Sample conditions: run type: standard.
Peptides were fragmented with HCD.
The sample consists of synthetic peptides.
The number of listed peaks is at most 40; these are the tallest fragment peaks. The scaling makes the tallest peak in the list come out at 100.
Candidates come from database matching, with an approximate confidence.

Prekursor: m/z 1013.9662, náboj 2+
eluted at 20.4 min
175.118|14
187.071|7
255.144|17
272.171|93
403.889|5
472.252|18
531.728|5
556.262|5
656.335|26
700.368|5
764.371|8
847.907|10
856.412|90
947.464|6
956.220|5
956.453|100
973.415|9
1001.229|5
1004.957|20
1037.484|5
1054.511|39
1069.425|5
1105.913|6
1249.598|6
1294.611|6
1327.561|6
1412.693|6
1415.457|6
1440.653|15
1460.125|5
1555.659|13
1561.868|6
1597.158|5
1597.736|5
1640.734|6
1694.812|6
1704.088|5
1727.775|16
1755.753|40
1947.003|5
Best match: DAEPSSETRPQEVEAEPR - 99%
Mods: none
Monoisotopic mass: 2025.9239 Da
Error: -3.0 ppm
Explained intensity: 79%
Stretches of unproven order: P4-S5, S6-E7, T8-R9, P10-E12, V13-E14, A15-E16
Peak identities: y1 175.118 | b2 187.071 | y2-NH3 255.144 | y2 272.171 | y4 472.252 | y11^2 656.335 | y13^2 764.371 | y15-NH3^2 847.907 | y15^2 856.412 | y17^2 956.453 | b9 973.415 | precursor-H2O^2 1004.957 | y9-NH3 1037.484 | y9 1054.511 | b12 1327.561 | y14-NH3 1597.736 | a16 1727.775 | b16 1755.753